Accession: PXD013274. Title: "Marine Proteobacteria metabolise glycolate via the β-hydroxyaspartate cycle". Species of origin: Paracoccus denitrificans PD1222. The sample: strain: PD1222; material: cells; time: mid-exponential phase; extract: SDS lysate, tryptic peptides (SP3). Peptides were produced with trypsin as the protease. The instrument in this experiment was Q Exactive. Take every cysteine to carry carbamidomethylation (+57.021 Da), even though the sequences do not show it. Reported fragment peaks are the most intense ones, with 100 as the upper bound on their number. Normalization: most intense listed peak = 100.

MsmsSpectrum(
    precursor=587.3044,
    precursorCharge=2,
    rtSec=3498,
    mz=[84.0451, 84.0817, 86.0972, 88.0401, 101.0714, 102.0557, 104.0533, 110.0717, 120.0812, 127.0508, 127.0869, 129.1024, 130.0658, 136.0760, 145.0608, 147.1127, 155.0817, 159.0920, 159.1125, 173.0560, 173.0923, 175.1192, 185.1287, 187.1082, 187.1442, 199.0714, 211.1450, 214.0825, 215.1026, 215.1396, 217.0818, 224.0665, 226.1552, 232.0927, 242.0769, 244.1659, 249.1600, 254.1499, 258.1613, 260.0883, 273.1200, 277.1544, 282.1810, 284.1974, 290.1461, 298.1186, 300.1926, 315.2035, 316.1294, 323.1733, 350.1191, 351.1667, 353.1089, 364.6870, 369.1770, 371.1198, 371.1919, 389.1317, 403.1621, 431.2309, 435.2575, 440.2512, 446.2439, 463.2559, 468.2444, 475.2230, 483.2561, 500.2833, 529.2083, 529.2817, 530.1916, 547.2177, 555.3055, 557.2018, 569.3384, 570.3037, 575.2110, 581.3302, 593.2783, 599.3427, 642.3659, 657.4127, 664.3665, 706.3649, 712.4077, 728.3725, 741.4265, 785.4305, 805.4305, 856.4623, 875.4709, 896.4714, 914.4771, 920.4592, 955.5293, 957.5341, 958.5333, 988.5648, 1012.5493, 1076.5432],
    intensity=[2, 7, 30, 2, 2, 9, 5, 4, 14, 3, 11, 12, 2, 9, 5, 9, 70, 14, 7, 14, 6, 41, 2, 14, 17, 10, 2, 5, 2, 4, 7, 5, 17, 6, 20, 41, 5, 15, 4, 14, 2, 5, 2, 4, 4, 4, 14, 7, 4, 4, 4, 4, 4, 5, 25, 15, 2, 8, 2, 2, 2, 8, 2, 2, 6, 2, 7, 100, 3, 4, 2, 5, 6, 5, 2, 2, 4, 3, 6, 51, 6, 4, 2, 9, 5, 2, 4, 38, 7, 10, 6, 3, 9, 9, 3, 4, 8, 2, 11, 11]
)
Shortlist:
#1 PGVDVIM[Oxidation]MAPK: very strong
Modified residues: oxidation on M7; Molecular formula: C51H88N12O15S2; Calculated mass: 1172.5934 Da; Precursor mass error: +0.8 ppm; Order not shown by the fragments: none
Peak identities: 84.0817 [imm(K-17)], 86.0972 [imm(L/I)], 88.0401 [imm(D)], 104.0533 [imm(M)], 127.0869 [a2], 129.1024 [y1-18], 147.1127 [y1], 155.0817 [b2], 226.1552 [a3], 244.1659 [y2], 254.1499 [b3], 315.2035 [y3], 350.1191 [internal M[Oxidation]MA], 351.1667 [b4-18], 369.1770 [b4], 371.1919 [internal GVDV], 440.2512 [a5], 446.2439 [y4], 468.2444 [b5], 475.2230 [internal DVIM[Oxidation]], 529.2817 [y5-64], 555.3055 [prec-64^2], 581.3302 [b6], 593.2783 [y5], 642.3659 [y6-64], 664.3665 [b7-64], 706.3649 [y6], 728.3725 [b7], 805.4305 [y7], 856.4623 [y8-64], 920.4592 [y8], 955.5293 [y9-64], 1012.5493 [y10-64], 1076.5432 [y10]